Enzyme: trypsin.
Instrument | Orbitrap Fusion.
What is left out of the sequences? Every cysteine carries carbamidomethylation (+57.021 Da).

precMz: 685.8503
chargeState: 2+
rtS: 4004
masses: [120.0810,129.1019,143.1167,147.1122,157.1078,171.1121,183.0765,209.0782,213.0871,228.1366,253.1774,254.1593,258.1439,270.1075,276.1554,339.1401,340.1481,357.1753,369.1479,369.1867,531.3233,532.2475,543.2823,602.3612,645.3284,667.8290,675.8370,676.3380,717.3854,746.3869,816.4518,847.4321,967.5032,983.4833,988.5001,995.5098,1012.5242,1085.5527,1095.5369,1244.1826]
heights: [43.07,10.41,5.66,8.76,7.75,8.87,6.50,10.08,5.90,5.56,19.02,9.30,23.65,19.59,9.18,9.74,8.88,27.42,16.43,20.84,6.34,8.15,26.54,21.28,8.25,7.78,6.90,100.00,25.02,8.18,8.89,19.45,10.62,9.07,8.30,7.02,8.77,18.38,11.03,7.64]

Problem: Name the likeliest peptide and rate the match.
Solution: VADPGDVDAATALR (very strong)

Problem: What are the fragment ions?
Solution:
a2+ 143.1167
y1-H2O+ 157.1078
b2+ 171.1121
a3+ 258.1439
int(DPG) 270.1075
int(VDAA) 357.1753
y5+ 531.3233
y11++ 543.2823
y6+ 602.3612
y7+ 717.3854
y8+ 816.4518
y10+ 988.5001
y11+ 1085.5527

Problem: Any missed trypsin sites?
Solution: None.